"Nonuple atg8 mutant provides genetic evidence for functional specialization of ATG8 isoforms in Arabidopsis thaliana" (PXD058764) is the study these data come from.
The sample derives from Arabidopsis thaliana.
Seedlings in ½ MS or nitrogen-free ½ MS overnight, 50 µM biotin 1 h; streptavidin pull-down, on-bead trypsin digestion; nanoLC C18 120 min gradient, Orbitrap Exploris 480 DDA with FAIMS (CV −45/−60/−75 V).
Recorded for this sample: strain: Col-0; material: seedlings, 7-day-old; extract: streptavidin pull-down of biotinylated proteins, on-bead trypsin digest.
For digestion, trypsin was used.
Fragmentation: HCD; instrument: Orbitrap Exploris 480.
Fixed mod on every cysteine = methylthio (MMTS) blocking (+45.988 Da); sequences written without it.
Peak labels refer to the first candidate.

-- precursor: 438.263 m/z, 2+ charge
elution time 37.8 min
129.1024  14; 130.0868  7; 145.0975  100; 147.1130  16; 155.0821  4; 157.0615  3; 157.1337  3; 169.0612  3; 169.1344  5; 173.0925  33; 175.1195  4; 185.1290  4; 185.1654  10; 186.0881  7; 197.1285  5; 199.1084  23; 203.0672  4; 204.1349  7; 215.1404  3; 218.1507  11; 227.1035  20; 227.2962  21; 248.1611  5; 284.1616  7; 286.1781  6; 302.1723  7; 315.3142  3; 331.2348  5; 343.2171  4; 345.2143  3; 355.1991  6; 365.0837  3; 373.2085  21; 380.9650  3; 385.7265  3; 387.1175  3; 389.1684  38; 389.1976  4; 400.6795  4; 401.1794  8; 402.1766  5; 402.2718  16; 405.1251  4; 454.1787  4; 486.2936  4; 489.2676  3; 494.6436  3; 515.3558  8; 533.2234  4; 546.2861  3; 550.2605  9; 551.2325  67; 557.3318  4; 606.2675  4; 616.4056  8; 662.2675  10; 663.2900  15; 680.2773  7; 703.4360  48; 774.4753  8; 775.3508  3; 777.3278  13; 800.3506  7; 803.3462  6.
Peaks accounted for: 147.1130 is y1 +K; 218.1507 is y2 +A; 331.2348 is y3 +I; 402.2718 is y4 +A; 515.3558 is y5 +L; 616.4056 is y6 +T; 703.4360 is y7 +S; 774.4753 is y8 +A; 173.0925 is b2 +TA; 129.1024 is y1-H2O; 130.0868 is y1-NH3; 343.2171 is y7-H2O(2+); 155.0821 is b2-H2O; 145.0975 is a2; 284.1616 is int(STL-H2O); 286.1781 is int(TLA); 302.1723 is int(STL); 373.2085 is int(ASTL)
Assignment: TASTLAIAK, probability 99%
PTMs: none; Calculated monoisotopic mass: 874.5124 Da; Share of listed intensity explained: 46%; Bonds covered: 8 of 8; Taxon: Arabidopsis thaliana; Precursor neutral mass: 874.511 Da; Residues whose order the peaks leave open: none